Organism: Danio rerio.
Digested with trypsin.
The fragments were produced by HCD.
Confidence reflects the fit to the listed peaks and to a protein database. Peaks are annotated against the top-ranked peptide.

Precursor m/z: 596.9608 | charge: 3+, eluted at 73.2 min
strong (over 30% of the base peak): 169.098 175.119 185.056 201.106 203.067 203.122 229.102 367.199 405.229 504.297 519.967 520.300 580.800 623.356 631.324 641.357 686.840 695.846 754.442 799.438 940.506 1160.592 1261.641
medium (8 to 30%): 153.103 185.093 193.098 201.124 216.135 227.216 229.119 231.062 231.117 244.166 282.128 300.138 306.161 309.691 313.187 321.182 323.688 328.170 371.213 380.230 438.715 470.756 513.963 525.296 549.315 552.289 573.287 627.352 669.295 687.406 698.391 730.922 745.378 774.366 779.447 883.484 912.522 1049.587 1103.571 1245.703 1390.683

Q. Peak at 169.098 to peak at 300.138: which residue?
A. Delta = 131.040; match: methionine (M) (residue mass 131.040).

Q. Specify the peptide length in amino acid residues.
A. 16 residues.

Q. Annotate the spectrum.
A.
* 175.12 = y1
* 306.16 = y2
* 405.23 = y3
* 504.30 = y4
* 641.36 = y5
* 321.18 = y5 2+
* 754.44 = y6
* 883.48 = y7
* 940.51 = y8
* 470.76 = y8 2+
* 1103.57 = y9
* 552.29 = y9 2+
* 1160.59 = y10
* 580.80 = y10 2+
* 1261.64 = y11
* 631.32 = y11 2+
* 1390.68 = y12
* 695.85 = y12 2+
* 745.38 = y13 2+
* 573.29 = y15 3+
* 169.10 = b2
* 300.14 = b3
* 686.84 = y12-H2O 2+
* 282.13 = b3-H2O
* 201.11 = internal PM-CO
* 201.12 = internal VE-CO
* 203.12 = internal MV-CO
* 229.10 = internal PM
* 229.12 = internal VE
* 231.12 = internal MV
* 328.17 = internal PMV

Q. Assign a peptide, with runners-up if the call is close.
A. APMVETGYGELHVVMR
Reliability: 0.90
Other contenders: none found